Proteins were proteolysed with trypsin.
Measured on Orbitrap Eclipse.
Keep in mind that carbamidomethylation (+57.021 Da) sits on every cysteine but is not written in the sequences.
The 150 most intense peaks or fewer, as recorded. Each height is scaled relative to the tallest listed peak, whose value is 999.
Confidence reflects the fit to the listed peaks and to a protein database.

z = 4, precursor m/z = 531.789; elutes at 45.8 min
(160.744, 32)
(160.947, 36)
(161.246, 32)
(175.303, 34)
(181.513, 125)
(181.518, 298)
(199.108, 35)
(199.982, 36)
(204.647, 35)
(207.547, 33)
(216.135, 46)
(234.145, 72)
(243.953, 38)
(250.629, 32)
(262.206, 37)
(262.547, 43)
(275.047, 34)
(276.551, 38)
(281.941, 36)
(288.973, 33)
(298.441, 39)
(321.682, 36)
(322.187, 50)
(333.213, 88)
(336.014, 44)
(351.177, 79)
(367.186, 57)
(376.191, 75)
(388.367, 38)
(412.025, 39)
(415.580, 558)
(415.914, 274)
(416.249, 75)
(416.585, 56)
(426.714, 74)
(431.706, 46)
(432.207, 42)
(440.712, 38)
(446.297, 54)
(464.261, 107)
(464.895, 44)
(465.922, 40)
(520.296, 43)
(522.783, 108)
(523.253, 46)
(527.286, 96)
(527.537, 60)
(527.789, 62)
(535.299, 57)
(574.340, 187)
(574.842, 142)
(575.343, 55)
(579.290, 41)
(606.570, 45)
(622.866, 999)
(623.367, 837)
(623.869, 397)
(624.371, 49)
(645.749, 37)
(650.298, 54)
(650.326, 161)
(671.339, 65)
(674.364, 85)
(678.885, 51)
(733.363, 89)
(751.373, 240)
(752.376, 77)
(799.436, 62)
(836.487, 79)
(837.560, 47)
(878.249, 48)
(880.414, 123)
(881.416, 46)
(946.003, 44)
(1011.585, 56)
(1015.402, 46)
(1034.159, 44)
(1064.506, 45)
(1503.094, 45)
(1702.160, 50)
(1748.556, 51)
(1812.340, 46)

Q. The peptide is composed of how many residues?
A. 20 amino acid residues.

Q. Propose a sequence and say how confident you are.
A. AAAHLADTEPPTIFDKIVSK (high, 99%)

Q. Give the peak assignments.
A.
199.11: internal PT
216.14: y2-H2O
234.15: y2
322.19: internal AHL
333.21: y3
351.18: b4
367.19: b8-H2O++
376.19: b8++
415.58: y11+++
415.91: y11+++ M+1
416.25: y11+++ M+2
416.59: y11+++ M+3
431.71: b9-H2O++
432.21: b9-H2O++ M+1
440.71: b9++
446.30: y4
464.26: b5
527.29: precursor-H2O++++
527.54: precursor-NH3++++
527.79: precursor-NH3++++ M+1
535.30: b6
574.34: y10++
574.84: y10++ M+1
575.34: y10++ M+2
622.87: y11++
623.37: y11++ M+1
623.87: y11++ M+2
624.37: y11++ M+3
650.33: b7
671.34: internal PPTIFD
733.36: b8-H2O
751.37: b8
752.38: b8 M+1
836.49: y7
880.41: b9
881.42: b9 M+1
946.00: b18++

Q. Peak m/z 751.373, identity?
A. It is b8 at m/z 751.373: the first 8 residues (AAAHLADT), charge 1+.